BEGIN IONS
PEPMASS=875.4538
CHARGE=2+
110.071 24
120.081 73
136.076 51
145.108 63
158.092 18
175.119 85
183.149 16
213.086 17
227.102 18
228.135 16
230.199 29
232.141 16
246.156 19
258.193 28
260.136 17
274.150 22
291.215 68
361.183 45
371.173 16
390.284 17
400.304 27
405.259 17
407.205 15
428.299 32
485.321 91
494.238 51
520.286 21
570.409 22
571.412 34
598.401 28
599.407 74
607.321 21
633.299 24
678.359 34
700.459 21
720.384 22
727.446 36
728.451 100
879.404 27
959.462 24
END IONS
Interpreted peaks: 175.119 y1, 361.183 y3, 959.462 y8, 274.150 b1, 494.238 b3, 607.321 b4, 678.359 b5, 158.092 y1-NH3, 246.156 a1, 371.173 LPC(cam) internal, 136.076 immonium Y, 145.108 cleaved tag
Proposed sequence: (itraq4)-EYGIALPC(cam)LLDADR
How sure: 0.99
Elemental formula: C74[13C]3H124N19[15N]O24S; Mass error: +2.4 ppm; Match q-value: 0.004; From protein: NEDD8 ultimate buster 1 (Nub1, P54729); Species: Mus musculus; Precursor neutral mass: 1748.893 Da

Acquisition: Biological source: Mus musculus. Sample conditions: material: sperm; itraq mix: Cmtm4 knockout and wild type. Proteolytic enzyme: trypsin. Instrument of acquisition: Q Exactive.